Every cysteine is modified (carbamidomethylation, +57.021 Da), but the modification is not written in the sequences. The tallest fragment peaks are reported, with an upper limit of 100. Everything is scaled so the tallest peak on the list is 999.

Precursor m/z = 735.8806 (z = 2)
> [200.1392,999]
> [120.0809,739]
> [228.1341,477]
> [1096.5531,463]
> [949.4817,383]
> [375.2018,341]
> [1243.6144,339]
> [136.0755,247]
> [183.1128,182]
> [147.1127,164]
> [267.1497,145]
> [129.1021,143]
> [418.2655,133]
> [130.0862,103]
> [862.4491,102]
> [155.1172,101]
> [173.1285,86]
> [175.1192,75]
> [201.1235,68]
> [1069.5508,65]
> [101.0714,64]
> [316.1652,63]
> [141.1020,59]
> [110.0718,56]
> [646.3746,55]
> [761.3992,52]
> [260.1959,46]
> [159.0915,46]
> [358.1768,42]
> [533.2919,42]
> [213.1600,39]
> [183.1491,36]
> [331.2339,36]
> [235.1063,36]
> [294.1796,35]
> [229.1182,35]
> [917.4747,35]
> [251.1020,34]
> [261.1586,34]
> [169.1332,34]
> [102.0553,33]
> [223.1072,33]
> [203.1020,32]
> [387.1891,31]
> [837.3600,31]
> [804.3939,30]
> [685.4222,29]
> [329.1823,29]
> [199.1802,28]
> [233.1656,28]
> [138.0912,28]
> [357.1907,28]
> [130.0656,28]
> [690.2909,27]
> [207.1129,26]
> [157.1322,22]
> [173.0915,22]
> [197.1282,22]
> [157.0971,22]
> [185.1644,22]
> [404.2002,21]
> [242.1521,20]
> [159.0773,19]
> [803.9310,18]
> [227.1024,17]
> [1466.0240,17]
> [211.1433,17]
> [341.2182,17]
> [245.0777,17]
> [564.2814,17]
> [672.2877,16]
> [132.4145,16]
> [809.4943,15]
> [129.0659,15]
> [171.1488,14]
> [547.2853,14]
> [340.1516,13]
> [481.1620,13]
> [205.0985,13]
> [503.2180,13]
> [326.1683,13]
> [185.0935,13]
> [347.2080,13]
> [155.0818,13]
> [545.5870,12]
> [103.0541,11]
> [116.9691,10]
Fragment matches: 120.0809: immonium F, 129.1021: y1-H2O, 130.0862: y1-NH3, 147.1127: y1, 159.0773: SA internal, 200.1392: a2, 201.1235: DI-CO internal, 207.1129: FS-CO internal, 228.1341: b2, 229.1182: DI internal, 233.1656: LF-CO internal, 235.1063: FS internal, 260.1959: y2, 261.1586: LF internal, 331.2339: y3, 347.2080: a3, 357.1907: b3-H2O, 358.1768: b3-NH3, 375.2018: b3, 387.1891: IDSA internal, 418.2655: y4, 533.2919: y5, 646.3746: y6, 761.3992: y7, 862.4491: y8, 949.4817: y9, 1096.5531: y10, 1243.6144: y11
Rank 1: NLFFSTDIDSAIK
Assignment confidence: secure
Could also be: -
Formula: C67H103N15O22
Calculated mass: 1469.7402 Da
Mass error: +4.4 ppm
Bond coverage: 11 of 12
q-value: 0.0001
Precursor neutral mass: 1469.747 Da

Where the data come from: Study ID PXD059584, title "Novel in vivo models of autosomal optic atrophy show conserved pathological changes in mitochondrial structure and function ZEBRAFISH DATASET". Species: Danio rerio. 25 larval heads lysed in LYSE buffer with beads and sonication; iST kit (PreOmics) digestion; C18 nano-LC (Ultimate 3000 RSLCnano) on Q Exactive, HCD; MaxQuant label-free quantification. Sample details: material: larval heads. Enzymatic digestion was performed using trypsin. The data come from Q Exactive. Processing: isotope clusters collapsed and converted to charge 1; other peaks left as measured.